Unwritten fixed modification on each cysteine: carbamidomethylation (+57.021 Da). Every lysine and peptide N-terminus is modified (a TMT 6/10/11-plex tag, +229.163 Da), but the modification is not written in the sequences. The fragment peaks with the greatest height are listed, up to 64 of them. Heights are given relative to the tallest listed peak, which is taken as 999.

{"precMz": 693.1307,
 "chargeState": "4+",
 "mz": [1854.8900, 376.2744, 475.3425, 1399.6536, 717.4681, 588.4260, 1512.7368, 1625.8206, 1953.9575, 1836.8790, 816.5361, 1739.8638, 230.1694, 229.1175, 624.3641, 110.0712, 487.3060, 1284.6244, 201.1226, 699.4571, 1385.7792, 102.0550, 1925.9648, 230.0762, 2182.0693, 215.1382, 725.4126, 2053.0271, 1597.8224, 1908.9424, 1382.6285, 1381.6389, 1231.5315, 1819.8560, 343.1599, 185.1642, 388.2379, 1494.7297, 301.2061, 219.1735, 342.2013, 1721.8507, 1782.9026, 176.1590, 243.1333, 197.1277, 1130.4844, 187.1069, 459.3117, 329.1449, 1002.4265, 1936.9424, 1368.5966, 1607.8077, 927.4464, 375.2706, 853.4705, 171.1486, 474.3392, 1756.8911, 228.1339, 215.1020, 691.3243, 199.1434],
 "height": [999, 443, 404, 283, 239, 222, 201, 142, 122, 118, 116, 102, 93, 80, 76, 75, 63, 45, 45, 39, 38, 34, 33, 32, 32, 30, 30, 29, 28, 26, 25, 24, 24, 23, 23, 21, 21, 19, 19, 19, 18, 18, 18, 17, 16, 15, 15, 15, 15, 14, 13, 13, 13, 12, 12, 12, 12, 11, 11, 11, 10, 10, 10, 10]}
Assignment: ASVHTQCRDDLLNDVVELVK
Match confidence: high
Chemical formula: C113[13C]8H203N31[15N]2O38S
Explained intensity: 94%
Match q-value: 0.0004
Source protein: Protein kinase C and casein kinase substrate in neurons protein 1 (NEMVEDRAFT_v1g229120, A7S0K6)
Position in protein: 97-116
Taxon: Nematostella vectensis
Measured neutral mass: 2768.494 Da
Peak labels:
  376.27 y1
  475.34 y2
  588.43 y3
  717.47 y4
  816.54 y5
  301.21 b1
  388.24 b2
  487.31 b3
  624.36 b4
  725.41 b5
  853.47 b6
  1284.62 b9
  1399.65 b10
  1512.74 b11
  1625.82 b12
  1739.86 b13
  1854.89 b14
  1953.96 b15
  2053.03 b16
  2182.07 b17
  699.46 y4-H2O
  1381.64 b10-H2O
  1382.63 b10-NH3
  691.32 b10-H2O++
  1494.73 b11-H2O
  1607.81 b12-H2O
  1721.85 b13-H2O
  1836.88 b14-H2O
  1936.94 b15-NH3
  459.31 a3
  1597.82 a12
  1925.96 a15
  171.15 internal VV-CO
  187.11 internal SV
  199.14 internal VV
  201.12 internal DL-CO
  215.10 internal DV
  215.14 internal EL-CO
  228.13 internal LN
  229.12 internal DL
  230.08 internal ND
  243.13 internal EL
  329.14 internal NDV
  342.20 internal DLL
  343.16 internal LND
  102.06 E immonium
  110.07 H immonium
  230.17 whole tag

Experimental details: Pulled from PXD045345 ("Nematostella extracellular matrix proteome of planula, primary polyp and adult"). The analysed material came from Nematostella vectensis. Recorded for this sample: material: decellularized mesoglea (extracellular matrix). The proteins were cleaved with trypsin. Which instrument? Q Exactive.